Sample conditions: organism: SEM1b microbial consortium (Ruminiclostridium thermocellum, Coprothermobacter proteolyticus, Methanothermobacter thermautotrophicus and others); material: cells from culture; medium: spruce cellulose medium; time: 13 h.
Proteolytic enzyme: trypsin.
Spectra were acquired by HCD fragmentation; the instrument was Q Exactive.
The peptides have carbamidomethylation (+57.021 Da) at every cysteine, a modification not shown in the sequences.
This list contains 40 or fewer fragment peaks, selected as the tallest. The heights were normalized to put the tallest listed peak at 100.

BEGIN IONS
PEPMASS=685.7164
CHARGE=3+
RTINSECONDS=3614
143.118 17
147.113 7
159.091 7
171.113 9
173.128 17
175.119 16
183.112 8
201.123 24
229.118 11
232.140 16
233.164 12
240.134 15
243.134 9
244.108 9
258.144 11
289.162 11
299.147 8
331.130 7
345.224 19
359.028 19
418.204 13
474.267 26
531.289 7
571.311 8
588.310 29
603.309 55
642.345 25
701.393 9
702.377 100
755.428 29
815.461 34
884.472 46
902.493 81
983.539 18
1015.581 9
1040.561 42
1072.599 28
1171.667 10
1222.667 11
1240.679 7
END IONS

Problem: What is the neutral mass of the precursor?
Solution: That works out to 2054.127 Da: (m/z − 1.00728) × 3.

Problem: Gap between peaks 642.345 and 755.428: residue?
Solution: The match is leucine or isoleucine (L/I): gap 113.083, residue mass 113.084.

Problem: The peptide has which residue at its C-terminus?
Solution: Arginine (R)

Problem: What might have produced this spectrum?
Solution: KEAIEAIEVGISIVEELGR (near certain, 99%)

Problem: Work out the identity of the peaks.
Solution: y1 = 175.119, y2 = 232.140, y3 = 345.224, y4 = 474.267, y5 = 603.309, y6 = 702.377, y7 = 815.461, y8 = 902.493, y9 = 1015.581, y10 = 1072.599, y11 = 1171.667, b2 = 258.144, b5 = 571.311, b6 = 642.345, b7 = 755.428, b8 = 884.472, b9 = 983.539, b10 = 1040.561, b12 = 1240.679, b2-H2O = 240.134, b12-H2O = 1222.667, int GI-CO = 143.118, int GI = 171.113, int IS-CO = 173.128, int IS-H2O = 183.112, int IS = 201.123, int EV = 229.118, int IE = 243.134

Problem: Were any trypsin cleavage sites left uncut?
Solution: 1 (after K1).

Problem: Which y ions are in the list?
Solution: y1, y2, y3, y4, y5, y6, y7, y8, y9, y10 and y11.